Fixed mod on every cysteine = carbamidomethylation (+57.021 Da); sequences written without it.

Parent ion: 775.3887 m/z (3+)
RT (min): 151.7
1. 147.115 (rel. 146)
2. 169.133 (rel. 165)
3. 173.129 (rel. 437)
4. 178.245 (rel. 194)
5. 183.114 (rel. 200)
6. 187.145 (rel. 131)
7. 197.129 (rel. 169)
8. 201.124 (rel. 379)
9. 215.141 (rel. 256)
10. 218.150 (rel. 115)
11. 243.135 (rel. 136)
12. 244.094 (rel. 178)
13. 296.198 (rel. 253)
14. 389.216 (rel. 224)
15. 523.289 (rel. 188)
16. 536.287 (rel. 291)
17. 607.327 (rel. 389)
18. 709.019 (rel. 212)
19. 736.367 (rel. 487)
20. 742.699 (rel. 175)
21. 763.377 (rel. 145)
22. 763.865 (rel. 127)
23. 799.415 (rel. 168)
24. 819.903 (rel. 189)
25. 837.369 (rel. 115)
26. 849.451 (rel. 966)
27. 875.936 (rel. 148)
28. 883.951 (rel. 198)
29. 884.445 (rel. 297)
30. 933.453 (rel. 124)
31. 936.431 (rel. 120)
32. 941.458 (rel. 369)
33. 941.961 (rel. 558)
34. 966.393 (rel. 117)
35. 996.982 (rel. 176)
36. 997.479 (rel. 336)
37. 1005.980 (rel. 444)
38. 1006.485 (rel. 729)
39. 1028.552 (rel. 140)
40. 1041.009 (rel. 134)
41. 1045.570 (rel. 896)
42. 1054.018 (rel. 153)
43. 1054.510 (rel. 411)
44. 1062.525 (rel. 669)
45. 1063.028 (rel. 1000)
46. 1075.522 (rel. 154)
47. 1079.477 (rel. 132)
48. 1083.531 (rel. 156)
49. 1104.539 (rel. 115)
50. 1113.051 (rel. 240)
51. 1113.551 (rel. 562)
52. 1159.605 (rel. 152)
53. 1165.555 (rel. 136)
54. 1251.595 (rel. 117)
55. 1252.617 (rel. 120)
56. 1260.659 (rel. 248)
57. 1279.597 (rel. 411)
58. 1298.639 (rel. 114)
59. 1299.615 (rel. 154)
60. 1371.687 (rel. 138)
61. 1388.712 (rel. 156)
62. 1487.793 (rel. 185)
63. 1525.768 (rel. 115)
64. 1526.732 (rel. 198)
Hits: not identified
Precursor neutral mass: 2323.144 Da

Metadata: The origin of the sample is Caenorhabditis elegans. Sample details: material: whole body; genotype: wild type; treatment: Pseudomonas lurida MYb11; time: 12 h post L4 (young adult); medium: peptone-free medium plates. The protease used was trypsin. Acquired on Orbitrap Fusion Lumos with HCD.